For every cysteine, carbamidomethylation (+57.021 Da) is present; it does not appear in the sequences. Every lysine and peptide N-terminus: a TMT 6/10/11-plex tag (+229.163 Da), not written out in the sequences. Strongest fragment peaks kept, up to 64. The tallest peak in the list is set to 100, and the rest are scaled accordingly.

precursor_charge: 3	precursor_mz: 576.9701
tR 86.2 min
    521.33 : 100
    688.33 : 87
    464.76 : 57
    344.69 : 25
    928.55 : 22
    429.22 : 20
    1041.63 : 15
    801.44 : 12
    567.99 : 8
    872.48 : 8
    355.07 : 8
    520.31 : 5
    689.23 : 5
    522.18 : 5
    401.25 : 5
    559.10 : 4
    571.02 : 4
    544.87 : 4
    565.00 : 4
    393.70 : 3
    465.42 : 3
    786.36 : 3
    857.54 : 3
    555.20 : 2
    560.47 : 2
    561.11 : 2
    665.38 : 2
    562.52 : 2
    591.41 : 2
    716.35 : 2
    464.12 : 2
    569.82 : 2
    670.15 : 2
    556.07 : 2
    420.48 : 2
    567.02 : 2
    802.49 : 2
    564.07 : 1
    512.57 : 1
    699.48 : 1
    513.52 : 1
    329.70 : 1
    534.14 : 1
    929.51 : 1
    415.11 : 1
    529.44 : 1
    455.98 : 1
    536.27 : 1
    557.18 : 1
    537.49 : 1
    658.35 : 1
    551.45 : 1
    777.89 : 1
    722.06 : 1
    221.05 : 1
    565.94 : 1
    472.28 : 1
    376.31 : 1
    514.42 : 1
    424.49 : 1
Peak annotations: 520.31 (y4) | 688.33 (y6) | 344.69 (y6^2+) | 801.44 (y7) | 401.25 (y7^2+) | 872.48 (y8) | 786.36 (b5) | 393.70 (b5^2+) | 857.54 (b6) | 429.22 (b6^2+) | 928.55 (b7) | 464.76 (b7^2+) | 1041.63 (b8) | 521.33 (b8^2+) | 571.02 (p-H2O^3+) | 689.23 (y6 isotope) | 802.49 (y7 isotope) | 929.51 (b7 isotope)
First choice: EGLEQAALPAEESR
Assignment confidence: 99%
Formula: C70[13C]4H122N19[15N]O27; Calculated mass: 1727.8893 Da; Cleavages seen: 5 of 13; Protein match: Thioredoxin-related transmembrane protein 4 (Tmx4, Q8C0L0); Residues: 21-34; Species: Mus musculus; Measured neutral mass: 1727.888 Da

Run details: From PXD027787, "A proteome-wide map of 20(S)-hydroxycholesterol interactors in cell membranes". Organism: Mus musculus. Sample details: strain: NIH3T3; material: cell lysate; extract: biotinylated 20(S)-hydroxycholesterol probe pulldown; method: TMT6plex labelling, real-time search. Proteolytic enzyme: trypsin. Fragmentation = CID. Low-resolution MS/MS; allow 0.5 m/z on fragment masses.